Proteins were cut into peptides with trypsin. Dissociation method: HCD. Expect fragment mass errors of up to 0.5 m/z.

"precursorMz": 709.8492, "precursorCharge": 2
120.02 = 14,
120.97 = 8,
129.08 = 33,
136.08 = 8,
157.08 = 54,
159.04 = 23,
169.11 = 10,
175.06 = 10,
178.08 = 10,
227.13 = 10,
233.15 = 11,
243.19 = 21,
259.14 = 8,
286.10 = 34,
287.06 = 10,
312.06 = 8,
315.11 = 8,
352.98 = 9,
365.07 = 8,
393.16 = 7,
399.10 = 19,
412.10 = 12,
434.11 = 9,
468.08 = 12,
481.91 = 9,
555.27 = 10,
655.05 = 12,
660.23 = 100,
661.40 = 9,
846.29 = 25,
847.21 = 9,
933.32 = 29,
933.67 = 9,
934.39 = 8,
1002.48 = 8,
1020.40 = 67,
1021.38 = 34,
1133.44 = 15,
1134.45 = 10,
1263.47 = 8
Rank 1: [Carbamyl]-LELSSWPESATR, fairly confident, 90%
Modified residues: carbamylation on the N-terminus
Chemical formula: C61H95N17O22
Calculated monoisotopic mass: 1417.6838 Da
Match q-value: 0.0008
Order not shown by the fragments: P7-E8, S9-T11
Peak assignments:
660.23,y6
1020.40,y9
157.08,b1
286.10,b2
1021.38,y9 iso1
129.08,a1
933.32,y8
846.29,y7
159.04,immonium W
399.10,b3
1133.44,y10
468.08,b4-H2O
555.27,b5-H2O
175.06,y1
1134.45,y10 iso1
847.21,y7 iso1
661.40,y6 iso1
434.11,y4
259.14,y2-NH3